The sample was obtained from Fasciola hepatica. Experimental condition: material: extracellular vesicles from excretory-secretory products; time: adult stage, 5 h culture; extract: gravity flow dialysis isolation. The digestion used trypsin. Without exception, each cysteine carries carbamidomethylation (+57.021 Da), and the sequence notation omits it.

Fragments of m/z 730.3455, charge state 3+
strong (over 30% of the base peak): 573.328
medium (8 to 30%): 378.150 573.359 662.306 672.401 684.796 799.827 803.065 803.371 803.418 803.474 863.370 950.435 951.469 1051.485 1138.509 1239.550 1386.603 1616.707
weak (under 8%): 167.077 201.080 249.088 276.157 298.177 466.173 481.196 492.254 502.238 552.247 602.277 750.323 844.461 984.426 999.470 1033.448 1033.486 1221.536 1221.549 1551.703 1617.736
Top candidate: KFEEQNSSTSTM[Oxidation]MVPSITR
P(correct): 0.45
Also possible: KFEEQNSSTSTMM[Oxidation]VPSITR, probability 0.40
Source protein: Eukaryotic translation initiation factor 5A (D915_004397, A0A4E0RZH4); Precursor neutral mass: 2188.015 Da
Fragment ions for the first candidate: 298.18 = internal PSI; 573.33 = y5; 662.31 = b5; 672.40 = y6; 684.80 = b12-18^2; 750.32 = b13-18^2; 950.44 = b8; 999.47 = b18-17^2; 1033.45 = b9-18; 1051.49 = b9; 1138.51 = b10; 1221.54 = b11-18; 1239.55 = b11; 1386.60 = b12; 1616.71 = b14